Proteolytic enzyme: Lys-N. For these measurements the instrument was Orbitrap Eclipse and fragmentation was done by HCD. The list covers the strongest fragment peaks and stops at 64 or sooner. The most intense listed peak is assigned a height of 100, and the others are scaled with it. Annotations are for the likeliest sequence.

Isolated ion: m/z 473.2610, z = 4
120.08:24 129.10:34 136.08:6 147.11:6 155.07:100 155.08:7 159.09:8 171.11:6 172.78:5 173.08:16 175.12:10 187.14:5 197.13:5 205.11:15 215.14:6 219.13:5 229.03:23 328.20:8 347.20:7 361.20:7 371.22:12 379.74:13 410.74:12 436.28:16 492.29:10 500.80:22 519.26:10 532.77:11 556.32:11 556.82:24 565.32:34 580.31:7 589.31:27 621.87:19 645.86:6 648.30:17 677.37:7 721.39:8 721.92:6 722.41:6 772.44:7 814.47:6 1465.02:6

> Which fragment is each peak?
175.12 = y(1); 379.74 = y(6)^2; 436.28 = y(7)^2; 492.29 = y(8)-NH3^2; 500.80 = y(8)^2; 519.26 = b(5); 556.32 = y(9)-H2O^2; 565.32 = y(9)^2; 621.87 = y(10)^2; 648.30 = b(6); 772.44 = y(13)^2

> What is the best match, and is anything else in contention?
#1 KSMTAELEELASIRRR - 99%

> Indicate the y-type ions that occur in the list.
y1, y6, y7, y8, y9, y10 and y13.

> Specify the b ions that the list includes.
b5 and b6.

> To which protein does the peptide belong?
SH3 and multiple ankyrin repeat domains protein 3 (SHANK3, Q9BYB0), residues 769 to 784.